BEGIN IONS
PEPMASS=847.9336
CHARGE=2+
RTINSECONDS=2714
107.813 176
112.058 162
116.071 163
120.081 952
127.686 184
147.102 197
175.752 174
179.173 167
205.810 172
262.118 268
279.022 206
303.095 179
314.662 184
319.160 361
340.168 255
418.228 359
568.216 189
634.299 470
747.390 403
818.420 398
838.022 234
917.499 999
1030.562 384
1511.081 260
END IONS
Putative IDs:
  STFNNTIVAITDVDGK, 0.90
Modified residues: none
Explained intensity: 61%
Bonds covered: 7 of 15
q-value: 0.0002
Measured neutral mass: 1693.853 Da
Termini: one end was not made by the enzyme
Assignments: 120.08 (imm(F)); 262.12 (FN internal); 319.16 (y3); 418.23 (y4); 634.30 (y6); 747.39 (y7); 818.42 (y8); 917.50 (y9); 1030.56 (y10)

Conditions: Proteins were digested with trypsin. Acquired on Q Exactive HF with HCD.